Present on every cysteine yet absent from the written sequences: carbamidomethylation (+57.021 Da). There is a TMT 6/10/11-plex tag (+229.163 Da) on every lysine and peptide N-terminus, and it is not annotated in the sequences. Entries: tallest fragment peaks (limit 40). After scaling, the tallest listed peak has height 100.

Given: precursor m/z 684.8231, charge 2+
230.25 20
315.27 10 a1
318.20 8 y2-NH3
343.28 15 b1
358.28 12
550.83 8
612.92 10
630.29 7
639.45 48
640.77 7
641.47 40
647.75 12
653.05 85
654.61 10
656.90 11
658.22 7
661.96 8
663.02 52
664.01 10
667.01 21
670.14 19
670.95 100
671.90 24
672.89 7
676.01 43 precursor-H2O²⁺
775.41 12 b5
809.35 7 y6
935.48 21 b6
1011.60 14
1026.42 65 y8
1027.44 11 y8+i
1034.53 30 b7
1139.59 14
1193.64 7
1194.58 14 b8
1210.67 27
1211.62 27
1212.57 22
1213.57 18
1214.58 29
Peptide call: IGCNTCVCR, almost certain, 99%
Chemical formula: C50[13C]4H94N17[15N]O17S3 | Monoisotopic mass: 1367.6311 Da | Share of listed intensity explained: 26% | Neutral mass: 1367.632 Da | Stretches of unproven order: G2-C3, N4-T5

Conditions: Organism of origin: Mus musculus. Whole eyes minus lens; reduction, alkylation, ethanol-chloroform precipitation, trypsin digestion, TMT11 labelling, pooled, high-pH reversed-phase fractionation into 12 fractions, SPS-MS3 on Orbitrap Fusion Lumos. Digestion protease: trypsin. The instrument was Orbitrap Fusion Lumos, and the fragmentation method was CID. Expect fragment mass errors of up to 0.5 m/z.